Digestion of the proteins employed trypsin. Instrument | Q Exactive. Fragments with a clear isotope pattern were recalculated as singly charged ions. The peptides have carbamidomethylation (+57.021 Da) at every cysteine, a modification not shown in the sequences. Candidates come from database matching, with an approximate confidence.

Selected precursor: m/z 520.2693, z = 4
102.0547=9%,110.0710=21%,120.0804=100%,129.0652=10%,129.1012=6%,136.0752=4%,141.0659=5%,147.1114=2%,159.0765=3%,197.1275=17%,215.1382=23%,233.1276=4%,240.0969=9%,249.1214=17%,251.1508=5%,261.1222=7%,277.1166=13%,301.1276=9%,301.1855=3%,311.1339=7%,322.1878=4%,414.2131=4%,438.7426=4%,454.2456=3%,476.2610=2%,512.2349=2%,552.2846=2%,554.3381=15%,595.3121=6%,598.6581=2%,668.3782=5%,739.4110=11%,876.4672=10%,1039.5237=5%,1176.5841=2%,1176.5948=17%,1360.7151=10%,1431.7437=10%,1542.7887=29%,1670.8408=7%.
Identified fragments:
147.1114,y1
301.1855,y3
554.3381,y5
668.3782,y6
739.4110,y7
876.4672,y8
438.7426,y8^2
1176.5948,y10
1360.7151,y12
454.2456,y12^3
1431.7437,y13
1039.5237,b9
129.1012,y1-H2O
1542.7887,y14-NH3
1670.8408,y15-H2O
102.0547,a1
215.1382,a2
249.1214,internal FE-CO
251.1508,internal LH
277.1166,internal FE
301.1276,internal HY
322.1878,internal ALH
414.2131,internal LHY
110.0710,imm(H)
120.0804,imm(F)
136.0752,imm(Y)
Best hit: ELFEQAALHYHANPRPGK (prob. 98%)
Mods: none
Molecular formula: C94H140N28O26
Precursor error: -0.6 ppm
Matched intensity: 82%
Cleavages seen: 10 of 17
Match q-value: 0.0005
Observed mass: 2077.048 Da
Order not shown by the fragments: E1-Q5, A7-L8, P14-R15, P16-G17